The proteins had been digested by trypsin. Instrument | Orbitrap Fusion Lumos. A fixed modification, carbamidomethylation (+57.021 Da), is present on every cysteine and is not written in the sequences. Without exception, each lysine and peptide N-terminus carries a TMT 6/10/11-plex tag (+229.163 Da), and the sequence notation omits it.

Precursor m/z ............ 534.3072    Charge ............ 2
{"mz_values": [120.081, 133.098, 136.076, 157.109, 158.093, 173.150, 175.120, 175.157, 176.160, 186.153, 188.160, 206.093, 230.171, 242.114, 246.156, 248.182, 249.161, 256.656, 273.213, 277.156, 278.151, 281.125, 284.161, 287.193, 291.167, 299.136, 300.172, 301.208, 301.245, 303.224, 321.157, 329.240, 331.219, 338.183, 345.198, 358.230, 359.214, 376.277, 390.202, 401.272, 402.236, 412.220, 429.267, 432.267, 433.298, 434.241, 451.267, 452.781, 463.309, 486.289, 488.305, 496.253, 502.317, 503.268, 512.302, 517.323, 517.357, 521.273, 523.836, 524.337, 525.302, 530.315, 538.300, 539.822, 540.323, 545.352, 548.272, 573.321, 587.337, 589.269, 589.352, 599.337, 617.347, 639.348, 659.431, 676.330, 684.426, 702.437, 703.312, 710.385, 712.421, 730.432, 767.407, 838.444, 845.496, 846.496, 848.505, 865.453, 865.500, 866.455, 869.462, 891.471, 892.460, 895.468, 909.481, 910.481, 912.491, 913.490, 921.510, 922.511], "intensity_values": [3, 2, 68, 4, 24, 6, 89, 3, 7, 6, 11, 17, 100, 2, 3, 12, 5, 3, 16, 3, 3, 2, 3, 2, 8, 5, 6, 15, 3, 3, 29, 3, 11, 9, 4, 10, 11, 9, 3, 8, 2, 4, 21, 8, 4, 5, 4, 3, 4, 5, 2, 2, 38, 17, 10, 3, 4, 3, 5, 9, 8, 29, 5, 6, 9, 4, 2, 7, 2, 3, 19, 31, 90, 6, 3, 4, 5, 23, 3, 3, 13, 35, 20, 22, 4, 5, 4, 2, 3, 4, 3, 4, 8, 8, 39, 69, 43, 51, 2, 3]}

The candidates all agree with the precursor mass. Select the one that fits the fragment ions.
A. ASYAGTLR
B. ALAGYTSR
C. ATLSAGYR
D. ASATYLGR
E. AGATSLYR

Option E.

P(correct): 99%
Peak assignments:
mz,ion
136.076,Imm-Y
157.109,y1-H2O
158.093,y1-NH3
175.120,y1
230.171,intact tag
249.161,int LY-CO
273.213,a1
277.156,int LY
301.208,b1
321.157,y2-NH3
338.183,y2
358.230,b2
401.272,a3
429.267,b3
434.241,y3-NH3
451.267,y3
502.317,a4
512.302,b4-H2O
521.273,y4-NH3
525.302,precursor-H2O²⁺
530.315,b4
538.300,y4
589.352,a5
599.337,b5-H2O
617.347,b5
639.348,y5
702.437,a6
710.385,y6
712.421,b6-H2O
730.432,b6
767.407,y7